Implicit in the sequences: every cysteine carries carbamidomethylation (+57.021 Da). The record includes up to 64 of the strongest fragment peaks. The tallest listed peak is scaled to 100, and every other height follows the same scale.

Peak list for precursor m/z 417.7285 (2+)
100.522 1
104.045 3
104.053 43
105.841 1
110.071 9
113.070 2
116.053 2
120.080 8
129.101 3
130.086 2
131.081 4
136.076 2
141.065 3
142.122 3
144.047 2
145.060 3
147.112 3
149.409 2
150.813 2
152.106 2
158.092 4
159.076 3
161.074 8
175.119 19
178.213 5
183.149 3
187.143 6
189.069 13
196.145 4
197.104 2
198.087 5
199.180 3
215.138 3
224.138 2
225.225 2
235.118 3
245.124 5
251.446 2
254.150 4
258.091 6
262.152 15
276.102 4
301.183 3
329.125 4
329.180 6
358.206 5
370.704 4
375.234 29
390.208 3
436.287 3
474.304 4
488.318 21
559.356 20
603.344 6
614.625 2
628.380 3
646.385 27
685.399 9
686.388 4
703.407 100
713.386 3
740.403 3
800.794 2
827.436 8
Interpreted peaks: 175.119 y1, 262.152 y2, 375.234 y3, 488.318 y4, 559.356 y5, 646.385 y6, 703.407 y7, 189.069 b2, 276.102 b3, 158.092 y1-NH3, 245.124 y2-NH3, 358.206 y3-NH3, 628.380 y6-H2O, 685.399 y7-H2O, 686.388 y7-NH3, 258.091 b3-H2O, 329.125 b4-H2O, 161.074 a2, 131.081 internal-SA-CO, 141.065 internal-SA-H2O, 145.060 internal-GS, 159.076 internal-SA, 329.180 internal-GSAL, 104.053 immonium M
Putative peptide: MGSALLSR
Reliability: confident, 99%
Lower-ranked matches: nothing close
Chemical formula: C34H63N11O11S
Calculated monoisotopic mass: 833.4429 Da
Error: -0.6 ppm
Observed mass: 833.442 Da
Stretches of unproven order: none

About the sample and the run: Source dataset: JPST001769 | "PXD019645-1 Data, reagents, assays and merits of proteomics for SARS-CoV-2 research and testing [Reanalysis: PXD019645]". Proteins were cut into peptides with trypsin. The measurements were made on Orbitrap Fusion Lumos.